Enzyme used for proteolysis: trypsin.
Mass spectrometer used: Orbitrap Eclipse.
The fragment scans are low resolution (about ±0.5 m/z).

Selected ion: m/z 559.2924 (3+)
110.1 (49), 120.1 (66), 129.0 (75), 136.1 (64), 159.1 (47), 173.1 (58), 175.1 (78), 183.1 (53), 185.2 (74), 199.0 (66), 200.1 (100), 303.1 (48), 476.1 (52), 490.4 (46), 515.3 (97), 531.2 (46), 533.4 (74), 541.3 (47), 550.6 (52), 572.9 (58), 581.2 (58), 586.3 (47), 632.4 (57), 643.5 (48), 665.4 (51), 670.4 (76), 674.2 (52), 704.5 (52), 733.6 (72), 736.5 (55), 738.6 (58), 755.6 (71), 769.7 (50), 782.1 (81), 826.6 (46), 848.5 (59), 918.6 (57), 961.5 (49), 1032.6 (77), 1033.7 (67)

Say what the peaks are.
- 782.1: y13 2+
- 175.1: y1
- 1032.6: y9
- 533.4: y4
- 848.5: y7
- 581.2: y10 2+
- 738.6: y12 2+
- 173.1: a2
- 632.4: y5
- 674.2: y11 2+
- 961.5: y8
- 303.1: y2
- 159.1: immonium W

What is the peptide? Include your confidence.
LSEWQALDTVTEKR
Match confidence: firm, 99%

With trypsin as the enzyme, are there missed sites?
1; cleavage was missed after K13.

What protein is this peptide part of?
RAP domain-containing protein (TGRH88_078170, A0A7J6K3F5), residues 802 to 815.